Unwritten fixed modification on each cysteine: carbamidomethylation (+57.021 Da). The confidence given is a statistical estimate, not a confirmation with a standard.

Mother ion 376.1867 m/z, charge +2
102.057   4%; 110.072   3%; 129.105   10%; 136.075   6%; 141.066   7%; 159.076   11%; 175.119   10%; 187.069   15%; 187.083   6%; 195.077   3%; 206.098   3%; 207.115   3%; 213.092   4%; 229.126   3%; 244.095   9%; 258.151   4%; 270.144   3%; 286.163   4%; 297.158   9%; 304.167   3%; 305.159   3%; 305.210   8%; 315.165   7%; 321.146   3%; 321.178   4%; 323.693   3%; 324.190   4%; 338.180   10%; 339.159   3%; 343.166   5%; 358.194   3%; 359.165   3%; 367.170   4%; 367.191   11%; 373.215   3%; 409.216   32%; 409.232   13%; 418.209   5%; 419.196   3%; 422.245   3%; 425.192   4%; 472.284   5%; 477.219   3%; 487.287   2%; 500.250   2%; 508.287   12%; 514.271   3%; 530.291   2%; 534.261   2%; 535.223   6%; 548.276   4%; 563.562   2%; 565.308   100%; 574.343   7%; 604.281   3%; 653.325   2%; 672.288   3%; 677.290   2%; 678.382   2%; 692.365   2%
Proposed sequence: GEGVAYR
P(correct): 98%
Modifications: none; Share of listed intensity explained: 56%; Bond coverage: 5 of 6; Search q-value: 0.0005; Neutral mass: 750.359 Da
Marked peaks:
  175.119 y1
  338.180 y2
  409.216 y3
  508.287 y4
  565.308 y5
  187.069 b2
  244.095 b3
  343.166 b4
  548.276 y5-NH3
  159.076 a2
  315.165 a4
  367.191 parent-H2O^2
  136.075 imm(Y)

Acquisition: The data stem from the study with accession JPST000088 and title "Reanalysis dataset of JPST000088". Source organism: Homo sapiens. Peptides were produced with trypsin as the protease. The spectra were recorded on TripleTOF 5600.